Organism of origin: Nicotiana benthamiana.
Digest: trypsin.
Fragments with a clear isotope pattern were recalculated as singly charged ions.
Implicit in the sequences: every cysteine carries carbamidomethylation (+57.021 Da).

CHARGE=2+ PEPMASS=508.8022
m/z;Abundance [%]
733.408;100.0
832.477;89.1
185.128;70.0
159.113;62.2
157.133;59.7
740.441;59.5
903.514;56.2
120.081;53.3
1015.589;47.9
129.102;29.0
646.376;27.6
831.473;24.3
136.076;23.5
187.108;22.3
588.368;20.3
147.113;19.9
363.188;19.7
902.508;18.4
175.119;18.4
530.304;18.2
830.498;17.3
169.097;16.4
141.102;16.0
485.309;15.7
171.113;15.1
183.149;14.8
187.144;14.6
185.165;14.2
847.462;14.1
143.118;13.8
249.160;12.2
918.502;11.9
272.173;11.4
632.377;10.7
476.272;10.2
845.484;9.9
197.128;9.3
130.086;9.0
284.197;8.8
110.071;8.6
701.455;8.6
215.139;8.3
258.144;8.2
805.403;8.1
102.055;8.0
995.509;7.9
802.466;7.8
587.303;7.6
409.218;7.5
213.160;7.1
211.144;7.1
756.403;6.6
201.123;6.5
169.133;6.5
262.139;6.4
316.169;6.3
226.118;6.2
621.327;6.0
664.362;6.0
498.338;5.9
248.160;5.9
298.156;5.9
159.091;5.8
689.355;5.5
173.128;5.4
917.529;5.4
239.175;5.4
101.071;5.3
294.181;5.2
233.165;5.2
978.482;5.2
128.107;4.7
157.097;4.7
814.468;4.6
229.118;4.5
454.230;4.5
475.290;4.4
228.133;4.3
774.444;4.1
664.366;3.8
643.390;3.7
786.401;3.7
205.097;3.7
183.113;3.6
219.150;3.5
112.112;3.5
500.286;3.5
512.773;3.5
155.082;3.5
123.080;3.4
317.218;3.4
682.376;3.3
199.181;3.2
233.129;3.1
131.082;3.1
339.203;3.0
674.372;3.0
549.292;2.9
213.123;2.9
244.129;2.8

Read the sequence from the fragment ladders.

With a charge of 2+, the precursor at m/z 508.8022 amounts to 1015.590 Da as a neutral molecule.

y-ion series, C-terminus onward, starting at 19.018 (water plus a proton):
y1 147.113: +128.095 = K
y2 262.139: +115.026 = D
y3 363.188: +101.049 = T
y4 476.272: +113.084 = L/I
y6 646.376: +170.104 = a gap that may be A + V, or G + L/I (this step gives no order)
y7 733.408: +87.032 = S
y8 832.477: +99.069 = V
y9 903.514: +71.037 = A
From: last y ion; to: whole peptide (MH+); difference: 113.08 = L/I

b ions: N-terminus first, starting mass one proton (1.007):
b2 185.128: +184.121 = a gap that may be A + L/I (this step gives no order)
b3 284.197: +99.069 = V

Together the steps give LAVS[gap 170.104]LTDK, with each open stretch written as its mass. I and L are not distinguished.

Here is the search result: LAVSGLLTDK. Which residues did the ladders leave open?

GL weighs 170.106, for the gap of 170.104.
Peptide mass: 1015.591 Da (calculated).

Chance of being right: 99%
Peaks accounted for: 147.113: y1, 262.139: y2, 363.188: y3, 476.272: y4, 646.376: y6, 733.408: y7, 832.477: y8, 903.514: y9, 185.128: b2, 284.197: b3, 129.102: y1-H2O, 130.086: y1-NH3, 244.129: y2-H2O, 814.468: y8-H2O, 157.133: a2, 500.286: precursor-NH3++, 258.144: internal-AVS